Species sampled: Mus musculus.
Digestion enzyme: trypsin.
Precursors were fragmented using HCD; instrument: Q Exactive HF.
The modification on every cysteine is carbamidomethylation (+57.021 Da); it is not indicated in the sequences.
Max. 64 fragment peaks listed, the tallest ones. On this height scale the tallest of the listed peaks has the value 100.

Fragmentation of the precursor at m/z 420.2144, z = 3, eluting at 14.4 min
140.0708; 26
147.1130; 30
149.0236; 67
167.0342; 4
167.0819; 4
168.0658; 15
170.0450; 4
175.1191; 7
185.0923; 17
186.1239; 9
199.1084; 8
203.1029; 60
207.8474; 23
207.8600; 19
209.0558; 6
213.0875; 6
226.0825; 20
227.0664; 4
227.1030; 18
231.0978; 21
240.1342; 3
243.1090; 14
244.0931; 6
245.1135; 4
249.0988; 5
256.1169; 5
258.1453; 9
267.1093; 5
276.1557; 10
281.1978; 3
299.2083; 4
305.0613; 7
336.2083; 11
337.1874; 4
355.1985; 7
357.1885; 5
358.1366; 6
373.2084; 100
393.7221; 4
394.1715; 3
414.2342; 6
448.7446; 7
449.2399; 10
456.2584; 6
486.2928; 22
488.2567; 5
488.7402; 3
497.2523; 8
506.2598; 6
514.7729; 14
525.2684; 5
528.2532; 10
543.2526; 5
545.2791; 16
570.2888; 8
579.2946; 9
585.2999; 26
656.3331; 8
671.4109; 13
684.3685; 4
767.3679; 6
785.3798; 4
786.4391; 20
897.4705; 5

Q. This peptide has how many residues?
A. It contains 11 residues.

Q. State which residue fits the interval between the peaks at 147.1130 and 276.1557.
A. The match is glutamate (E): gap 129.0427, residue mass 129.0426.

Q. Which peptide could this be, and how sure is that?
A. TENQDGKIPEK
Chance of being right: 99%
Runners-up: -

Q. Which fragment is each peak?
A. {"373.2084": "y3", "203.1029": "a2", "147.1130": "y1", "486.2928": "y4", "231.0978": "b2", "226.0825": "internal EN-H2O", "786.4391": "y7", "227.1030": "internal PE", "243.1090": "internal NQ", "514.7729": "y9²⁺", "671.4109": "y6", "336.2083": "y6²⁺", "449.2399": "y8-NH3²⁺", "276.1557": "y2", "579.2946": "y10²⁺", "186.1239": "internal GK", "258.1453": "y2-H2O", "199.1084": "internal PE-CO", "570.2888": "y10-H2O²⁺", "448.7446": "y8-H2O²⁺", "355.1985": "y3-H2O", "213.0875": "b2-H2O", "506.2598": "y9-NH3²⁺", "358.1366": "internal NQD", "244.0931": "internal EN", "414.2342": "internal DGKI", "897.4705": "y8-NH3", "299.2083": "internal GKI", "393.7221": "y7²⁺"}

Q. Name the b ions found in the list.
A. b2.

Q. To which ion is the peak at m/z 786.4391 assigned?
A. The peak at m/z 786.4391 comes from y7, that is, the last 7 residues (DGKIPEK), charge 1+.

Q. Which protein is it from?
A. Secretogranin-3 (Scg3, P47867), residues 222 to 232.